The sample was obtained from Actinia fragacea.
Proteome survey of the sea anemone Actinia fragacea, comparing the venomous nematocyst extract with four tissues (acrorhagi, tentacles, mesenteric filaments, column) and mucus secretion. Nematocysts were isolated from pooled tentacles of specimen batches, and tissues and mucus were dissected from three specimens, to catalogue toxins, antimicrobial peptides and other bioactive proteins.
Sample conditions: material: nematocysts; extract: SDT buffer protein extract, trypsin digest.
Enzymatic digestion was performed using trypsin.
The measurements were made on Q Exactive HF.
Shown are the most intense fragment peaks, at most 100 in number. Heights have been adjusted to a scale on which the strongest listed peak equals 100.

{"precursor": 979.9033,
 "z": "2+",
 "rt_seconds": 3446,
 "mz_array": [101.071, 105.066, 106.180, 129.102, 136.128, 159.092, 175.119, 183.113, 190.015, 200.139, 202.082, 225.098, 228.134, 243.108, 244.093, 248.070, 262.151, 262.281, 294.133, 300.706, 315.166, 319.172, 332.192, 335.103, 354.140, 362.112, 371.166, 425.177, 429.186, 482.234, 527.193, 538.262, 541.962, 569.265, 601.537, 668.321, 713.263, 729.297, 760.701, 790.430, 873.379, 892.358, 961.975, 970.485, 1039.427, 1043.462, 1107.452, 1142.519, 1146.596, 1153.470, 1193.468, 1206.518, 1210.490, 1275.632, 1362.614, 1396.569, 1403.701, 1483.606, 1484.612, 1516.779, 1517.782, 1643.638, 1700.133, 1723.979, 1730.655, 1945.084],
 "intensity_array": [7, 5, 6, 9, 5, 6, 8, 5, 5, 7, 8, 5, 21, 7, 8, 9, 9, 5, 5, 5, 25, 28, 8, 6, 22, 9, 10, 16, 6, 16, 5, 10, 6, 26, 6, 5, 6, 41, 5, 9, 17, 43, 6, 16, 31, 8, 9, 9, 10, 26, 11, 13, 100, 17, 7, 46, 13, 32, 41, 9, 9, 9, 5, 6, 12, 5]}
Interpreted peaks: {"y1 +R": 175.12, "y2 +S": 262.15, "y3 +G": 319.17, "y4 +Y": 482.23, "y5 +S": 569.27, "y6 +C[+57.0215]": 729.30, "y7 +Y": 892.36, "y8 +F": 1039.43, "y9 +N": 1153.47, "y10 +G": 1210.49, "y11 +W": 1396.57, "y12 +S": 1483.61, "y13 +C[+57.0215]": 1643.64, "y10-17": 1193.47, "int. C[+57.0215]S": 248.07, "int. NFY": 425.18, "imm. W": 159.09, "y12 M+1": 1484.61}
Rank 1: LTTC[+57.0215]SWGNFYC[+57.0215]SYGSR (prob. 90%)
Chemical formula: C85H119N23O27S2 | Calculated monoisotopic mass: 1957.8087 Da | Precursor error: -8.5 ppm | Share of listed intensity explained: 54% | Bonds covered: 13 of 15 | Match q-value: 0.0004 | Measured neutral mass: 1957.792 Da | Cleavage: one end was not made by the enzyme